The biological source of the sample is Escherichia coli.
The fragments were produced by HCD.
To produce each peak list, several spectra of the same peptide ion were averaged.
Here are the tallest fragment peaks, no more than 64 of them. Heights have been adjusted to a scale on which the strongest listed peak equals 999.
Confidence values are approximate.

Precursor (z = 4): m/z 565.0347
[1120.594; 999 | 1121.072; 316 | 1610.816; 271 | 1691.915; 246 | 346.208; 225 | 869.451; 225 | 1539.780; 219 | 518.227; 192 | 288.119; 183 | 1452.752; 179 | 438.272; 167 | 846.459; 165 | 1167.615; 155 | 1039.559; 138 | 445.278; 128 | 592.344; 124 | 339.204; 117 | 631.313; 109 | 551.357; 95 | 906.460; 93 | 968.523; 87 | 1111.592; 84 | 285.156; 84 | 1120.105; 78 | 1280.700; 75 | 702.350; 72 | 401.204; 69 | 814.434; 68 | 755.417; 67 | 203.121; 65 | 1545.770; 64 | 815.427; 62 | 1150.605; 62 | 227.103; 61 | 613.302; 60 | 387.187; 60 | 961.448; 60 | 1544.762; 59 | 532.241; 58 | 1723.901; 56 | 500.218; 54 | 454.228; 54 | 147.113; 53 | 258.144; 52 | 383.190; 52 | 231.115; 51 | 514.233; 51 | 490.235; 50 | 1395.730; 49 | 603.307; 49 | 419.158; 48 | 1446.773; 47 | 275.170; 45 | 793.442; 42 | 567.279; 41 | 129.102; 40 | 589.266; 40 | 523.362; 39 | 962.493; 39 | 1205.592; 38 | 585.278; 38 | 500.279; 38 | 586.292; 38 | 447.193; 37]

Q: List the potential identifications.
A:
- M(ox)VSEAIASGDIQAVNYFVAQK [99%]

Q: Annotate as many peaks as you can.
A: {"1610.816": "y15+", "346.208": "y3+", "869.451": "y7+", "1539.780": "y14+", "288.119": "internal SEA", "1452.752": "y13+", "1167.615": "y10+", "1039.559": "y9+", "445.278": "y4+", "592.344": "y5+", "968.523": "y8+", "285.156": "internal AVN", "1280.700": "y11+", "401.204": "internal SEAI", "387.187": "internal VSEA", "1723.901": "y16+", "147.113": "y1+", "258.144": "y2-NH3+", "1395.730": "y12+", "275.170": "y2+", "129.102": "y1-H2O+", "962.493": "y18++"}

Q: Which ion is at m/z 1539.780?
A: At m/z 1539.780: y14+, corresponding to the last 14 residues (SGDIQAVNYFVAQK), charge 1+.

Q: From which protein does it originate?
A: Protein QmcA (qmcA, P0AA53), residues 238 to 258.

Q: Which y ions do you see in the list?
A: y1, y2, y3, y4, y5, y7, y8, y9, y10, y11, y12, y13, y14, y15, y16 and y18.